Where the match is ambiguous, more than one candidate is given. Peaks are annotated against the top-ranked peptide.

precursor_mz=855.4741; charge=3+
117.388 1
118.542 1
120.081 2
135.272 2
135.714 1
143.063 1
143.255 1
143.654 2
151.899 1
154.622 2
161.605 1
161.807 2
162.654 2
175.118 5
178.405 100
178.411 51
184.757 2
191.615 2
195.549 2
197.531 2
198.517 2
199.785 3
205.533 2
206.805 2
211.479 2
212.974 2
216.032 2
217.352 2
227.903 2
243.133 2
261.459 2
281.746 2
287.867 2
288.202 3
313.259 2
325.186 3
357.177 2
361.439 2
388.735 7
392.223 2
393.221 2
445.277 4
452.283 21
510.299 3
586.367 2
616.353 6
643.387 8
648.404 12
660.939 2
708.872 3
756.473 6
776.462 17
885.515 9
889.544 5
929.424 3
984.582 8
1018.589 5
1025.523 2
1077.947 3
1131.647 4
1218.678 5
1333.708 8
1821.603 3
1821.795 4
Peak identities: [(175.118, "y1+"), (288.202, "y2+"), (586.367, "y5+"), (643.387, "y6+"), (756.473, "y7+"), (885.515, "y8+"), (984.582, "y9+"), (1131.647, "y10+"), (1218.678, "y11+"), (1333.708, "y12+"), (452.283, "b1+"), (648.404, "b3+"), (776.462, "b4+"), (889.544, "b5+"), (1018.589, "b6+"), (325.186, "internal PVQ"), (357.177, "internal LEN"), (120.081, "imm F")]
Peptide candidates:
  [+304.2071]-FPVQLENVDSFVELGQVALR	0.99
PTMs: a TMTpro tag on the N-terminus
Chemical formula: C111[13C]7H187N27[15N]2O34
Calculated mass: 2563.3971 Da
Matched intensity: 34%
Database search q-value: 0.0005
Organism: Homo sapiens
Order taken from the database: P2-V3, N7-V8, Q16-A18

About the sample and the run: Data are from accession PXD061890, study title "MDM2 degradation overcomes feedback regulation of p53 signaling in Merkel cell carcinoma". Material from Homo sapiens was analysed. The proteins had been digested by trypsin. Spectra from Orbitrap Fusion Lumos, fragmentation method HCD.